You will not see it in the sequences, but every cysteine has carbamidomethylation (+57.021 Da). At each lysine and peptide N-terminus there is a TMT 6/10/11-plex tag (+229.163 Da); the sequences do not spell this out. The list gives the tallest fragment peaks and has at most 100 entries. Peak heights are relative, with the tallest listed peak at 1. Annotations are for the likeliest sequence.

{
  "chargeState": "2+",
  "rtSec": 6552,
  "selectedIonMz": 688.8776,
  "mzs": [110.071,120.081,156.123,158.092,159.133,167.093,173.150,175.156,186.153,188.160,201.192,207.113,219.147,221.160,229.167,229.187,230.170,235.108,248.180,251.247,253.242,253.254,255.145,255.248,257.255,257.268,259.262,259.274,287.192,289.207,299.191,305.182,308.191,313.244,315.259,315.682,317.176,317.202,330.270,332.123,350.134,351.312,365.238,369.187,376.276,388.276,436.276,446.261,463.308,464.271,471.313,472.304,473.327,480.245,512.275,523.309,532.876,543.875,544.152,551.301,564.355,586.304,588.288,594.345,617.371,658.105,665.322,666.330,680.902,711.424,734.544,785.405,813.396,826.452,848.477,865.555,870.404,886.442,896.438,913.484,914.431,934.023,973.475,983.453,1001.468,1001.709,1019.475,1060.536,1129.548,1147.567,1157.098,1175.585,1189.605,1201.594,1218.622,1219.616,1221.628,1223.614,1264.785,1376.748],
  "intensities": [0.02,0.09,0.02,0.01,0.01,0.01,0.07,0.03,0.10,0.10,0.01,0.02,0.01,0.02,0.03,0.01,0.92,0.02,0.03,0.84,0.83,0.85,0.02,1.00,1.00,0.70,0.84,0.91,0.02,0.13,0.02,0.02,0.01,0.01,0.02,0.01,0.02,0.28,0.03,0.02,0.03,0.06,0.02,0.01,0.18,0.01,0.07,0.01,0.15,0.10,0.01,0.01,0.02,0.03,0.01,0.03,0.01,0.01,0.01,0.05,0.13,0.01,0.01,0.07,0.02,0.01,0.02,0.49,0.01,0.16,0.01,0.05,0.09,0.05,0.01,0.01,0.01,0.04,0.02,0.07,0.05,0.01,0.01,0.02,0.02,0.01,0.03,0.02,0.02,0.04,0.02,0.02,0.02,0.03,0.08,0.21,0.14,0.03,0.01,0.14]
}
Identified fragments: y1 +K 376.28 | y2 +S 463.31 | y3 +T 564.36 | y4 +F 711.42 | y5 +D 826.45 | y6 +S 913.48 | b1 +S 317.20 | b2 +F 464.27 | b3 +S 551.30 | b4 +D 666.33 | b5 +F 813.40 | b2-H2O 446.26 | b6-H2O 896.44 | a1 289.21 | a2 436.28 | a3 523.31 | a5 785.41 | p 1376.75 | immonium F 120.08 | whole tag 230.17
Leading candidate: SFSDFTSK
Posterior probability: 0.99
Next best: none
Modified residues: only the fixed ones
Bonds covered: 7 of 7
Source protein: Vitellogenin domain-containing protein (MGAL_10B060088, A0A8B6F476)
Residues: 4105-4112
Species: Mytilus galloprovincialis
Precursor neutral mass: 1375.741 Da
Residues whose order the peaks leave open: none

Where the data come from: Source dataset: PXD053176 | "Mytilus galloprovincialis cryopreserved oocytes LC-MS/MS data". The biological source of the sample is Mytilus galloprovincialis. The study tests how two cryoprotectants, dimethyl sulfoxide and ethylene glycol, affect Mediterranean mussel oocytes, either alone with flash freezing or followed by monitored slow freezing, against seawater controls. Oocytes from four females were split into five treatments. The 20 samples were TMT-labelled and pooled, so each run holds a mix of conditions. Recorded for this sample: material: oocytes; multiplexed conditions: seawater control, DMSO 1.5 M, ethylene glycol 1.5 M, each cryoprotectant with flash freezing or monitored slow freezing; fraction: 6. Digestion protease: trypsin. The mass spectrometer was LTQ Orbitrap Elite.